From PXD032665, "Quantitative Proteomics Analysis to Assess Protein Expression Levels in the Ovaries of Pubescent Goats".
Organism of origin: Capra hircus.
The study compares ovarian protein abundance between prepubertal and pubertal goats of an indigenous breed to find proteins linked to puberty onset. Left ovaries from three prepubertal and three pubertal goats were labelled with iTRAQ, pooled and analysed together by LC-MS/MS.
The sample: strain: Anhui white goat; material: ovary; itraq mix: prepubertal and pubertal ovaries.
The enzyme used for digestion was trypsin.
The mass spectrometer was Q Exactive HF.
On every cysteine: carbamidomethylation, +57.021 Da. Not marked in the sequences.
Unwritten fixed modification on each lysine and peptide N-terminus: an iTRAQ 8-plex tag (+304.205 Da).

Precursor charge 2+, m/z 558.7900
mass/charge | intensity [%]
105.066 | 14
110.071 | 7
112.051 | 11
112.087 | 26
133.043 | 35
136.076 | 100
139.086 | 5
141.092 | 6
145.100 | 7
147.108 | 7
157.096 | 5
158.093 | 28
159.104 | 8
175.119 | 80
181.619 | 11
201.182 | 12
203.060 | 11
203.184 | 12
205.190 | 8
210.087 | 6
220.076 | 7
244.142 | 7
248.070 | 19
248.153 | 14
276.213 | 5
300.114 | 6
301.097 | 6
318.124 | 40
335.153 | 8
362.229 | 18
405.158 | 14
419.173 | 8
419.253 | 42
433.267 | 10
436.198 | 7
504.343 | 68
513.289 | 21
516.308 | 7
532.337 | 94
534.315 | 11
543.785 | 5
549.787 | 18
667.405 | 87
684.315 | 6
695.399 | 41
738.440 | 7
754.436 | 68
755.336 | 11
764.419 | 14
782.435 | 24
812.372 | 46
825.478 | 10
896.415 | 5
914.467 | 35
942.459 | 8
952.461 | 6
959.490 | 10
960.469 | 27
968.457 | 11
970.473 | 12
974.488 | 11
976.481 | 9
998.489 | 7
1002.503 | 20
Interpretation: GATFTCR
Confidence: 0.99
Other candidates: none
Mods: only the fixed ones
Calculated mass: 1115.5700 Da
Mass error: -4.1 ppm
Matched intensity: 35%
Bonds covered: 6 of 6
Precursor neutral mass: 1115.565 Da
Order not fixed by the main ion series: none
Peaks accounted for:
m/z 112.09: immonium R-NH3
m/z 133.04: immonium C(cam)
m/z 158.09: y1-NH3
m/z 175.12: y1
m/z 318.12: y2-NH3
m/z 335.15: y2
m/z 362.23: b1
m/z 419.17: y3-NH3
m/z 433.27: b2
m/z 436.20: y3
m/z 516.31: b3-H2O
m/z 534.32: b3
m/z 549.79: precursor-H2O 2+
m/z 684.32: y5
m/z 754.44: a5
m/z 755.34: y6
m/z 764.42: b5-H2O
m/z 782.44: b5
m/z 914.47: a6
m/z 942.46: b6